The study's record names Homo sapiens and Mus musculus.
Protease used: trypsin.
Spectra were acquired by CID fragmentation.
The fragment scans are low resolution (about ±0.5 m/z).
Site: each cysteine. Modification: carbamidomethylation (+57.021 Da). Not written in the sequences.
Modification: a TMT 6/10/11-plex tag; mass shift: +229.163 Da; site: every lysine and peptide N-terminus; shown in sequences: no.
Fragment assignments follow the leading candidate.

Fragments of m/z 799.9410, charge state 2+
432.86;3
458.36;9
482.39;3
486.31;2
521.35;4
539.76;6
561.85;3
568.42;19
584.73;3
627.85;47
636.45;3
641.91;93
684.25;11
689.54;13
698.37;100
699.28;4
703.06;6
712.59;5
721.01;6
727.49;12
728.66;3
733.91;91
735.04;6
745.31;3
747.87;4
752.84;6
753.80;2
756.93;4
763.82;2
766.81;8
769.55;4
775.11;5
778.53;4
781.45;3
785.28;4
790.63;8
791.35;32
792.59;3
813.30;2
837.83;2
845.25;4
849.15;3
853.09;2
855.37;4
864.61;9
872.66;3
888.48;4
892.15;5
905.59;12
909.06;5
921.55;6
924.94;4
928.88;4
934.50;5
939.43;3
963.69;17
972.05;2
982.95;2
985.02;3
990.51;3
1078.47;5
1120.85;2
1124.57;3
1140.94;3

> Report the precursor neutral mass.
Multiplying (m/z − 1.00728) by 2 gives a neutral mass of 1597.867 Da.

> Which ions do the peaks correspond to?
{"y5": 521.35, "y6 +D": 636.45, "b2 +ID": 458.36, "b5 +LGV": 727.49, "b6 +H": 864.61, "b7 +V": 963.69, "b9^2+ +DG": 568.42, "b10^2+ +F": 641.91, "b11^2+ +I": 698.37, "b12^2+ +A": 733.91, "b11-H2O^2+": 689.54, "precursor-H2O^2+": 791.35, "b5 iso1": 728.66}

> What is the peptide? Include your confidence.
{"IDLGVHVDGFIAN": "very high, 99%"}

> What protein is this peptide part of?
Proliferation-associated protein 2G4 (PA2G4, Q9UQ80, Homo sapiens), residues 108 to 120; it is shared, with other genes numbering 1.

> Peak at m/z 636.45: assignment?
m/z 636.45 is assigned as y6, that is, the last 6 residues (DGFIAN), charge 1+.

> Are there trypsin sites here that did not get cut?
No, none.

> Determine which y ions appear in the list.
y5 and y6.